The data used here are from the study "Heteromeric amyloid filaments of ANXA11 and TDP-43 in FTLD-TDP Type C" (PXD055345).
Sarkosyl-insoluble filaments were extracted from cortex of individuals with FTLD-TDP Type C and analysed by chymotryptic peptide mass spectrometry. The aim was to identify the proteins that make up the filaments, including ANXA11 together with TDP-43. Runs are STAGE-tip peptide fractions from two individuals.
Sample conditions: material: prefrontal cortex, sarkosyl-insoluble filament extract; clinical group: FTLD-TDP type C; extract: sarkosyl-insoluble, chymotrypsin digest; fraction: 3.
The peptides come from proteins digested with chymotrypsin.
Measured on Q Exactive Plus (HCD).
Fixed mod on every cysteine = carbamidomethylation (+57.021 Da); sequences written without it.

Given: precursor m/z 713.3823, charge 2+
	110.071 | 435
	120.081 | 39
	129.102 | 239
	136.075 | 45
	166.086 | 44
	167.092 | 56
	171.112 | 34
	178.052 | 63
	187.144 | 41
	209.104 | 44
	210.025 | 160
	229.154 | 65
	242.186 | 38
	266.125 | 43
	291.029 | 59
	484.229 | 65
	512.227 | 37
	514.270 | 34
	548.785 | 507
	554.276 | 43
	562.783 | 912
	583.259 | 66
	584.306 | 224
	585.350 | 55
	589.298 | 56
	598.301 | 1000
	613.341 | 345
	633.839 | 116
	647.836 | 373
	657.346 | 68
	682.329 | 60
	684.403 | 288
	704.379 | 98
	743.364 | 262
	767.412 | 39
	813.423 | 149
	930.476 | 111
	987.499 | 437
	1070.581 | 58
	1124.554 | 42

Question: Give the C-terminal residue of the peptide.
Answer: Residue: leucine or isoleucine (L/I).

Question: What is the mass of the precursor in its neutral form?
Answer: 1424.750 Da; that is (m/z − 1.00728) times 2.

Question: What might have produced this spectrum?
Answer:
1. NSGRVVPGYGHAVL: 0.99

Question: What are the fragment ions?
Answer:
813.423: y8
514.270: b5
613.341: b6
767.412: b8
930.476: b9
987.499: b10
1124.554: b11
562.783: b11²⁺
598.301: b12²⁺
647.836: b13²⁺
589.298: b12-H2O²⁺
704.379: prec-H2O²⁺
171.112: AV internal
209.104: HA internal
266.125: GHA internal
512.227: PGYGH internal
583.259: PGYGHA internal
110.071: immonium H
136.075: immonium Y

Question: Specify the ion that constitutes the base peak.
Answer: At m/z 598.301 the ion is b12²⁺, which denotes the first 12 residues (NSGRVVPGYGHA), charge 2+.

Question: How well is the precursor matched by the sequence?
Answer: Against the calculated m/z of 713.3835, the error is -1.7 ppm.